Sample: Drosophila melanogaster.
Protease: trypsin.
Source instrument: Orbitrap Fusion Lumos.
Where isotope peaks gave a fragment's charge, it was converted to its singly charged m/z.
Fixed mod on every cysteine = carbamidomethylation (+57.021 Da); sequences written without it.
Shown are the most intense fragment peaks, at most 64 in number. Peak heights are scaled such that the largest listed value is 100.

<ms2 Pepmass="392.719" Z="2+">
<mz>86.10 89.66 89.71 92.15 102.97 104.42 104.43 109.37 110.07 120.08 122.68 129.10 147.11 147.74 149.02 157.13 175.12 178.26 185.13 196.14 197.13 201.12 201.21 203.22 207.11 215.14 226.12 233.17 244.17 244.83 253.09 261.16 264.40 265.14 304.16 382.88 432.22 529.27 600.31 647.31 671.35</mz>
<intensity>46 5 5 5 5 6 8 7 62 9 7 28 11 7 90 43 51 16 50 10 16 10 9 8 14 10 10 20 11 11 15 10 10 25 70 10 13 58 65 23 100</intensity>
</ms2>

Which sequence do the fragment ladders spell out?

Since the precursor at m/z 392.719 has charge 2+, its neutral mass is 783.423 Da.

Series: y; read from: C-terminus; start: water plus a proton (19.018):
y1 175.12: +156.10 = R
y2 304.16: +129.04 = E
y3 432.22: +128.06 = Q
y4 529.27: +97.05 = P
y5 600.31: +71.04 = A
y6 671.35: +71.04 = A
Final y -> MH+: 113.08 = L/I

For the matched peptide, IAAPQER, the calculated mass is 783.424 Da. Caveat: nothing in these steps tells L from I.

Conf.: very high
Peak identities:
ion	m/z
y1	175.12
y2	304.16
y3	432.22
y4	529.27
y4 2+	265.14
y5	600.31
y6	671.35
b2	185.13
a2	157.13
int(PQ)	226.12
imm(L/I)	86.10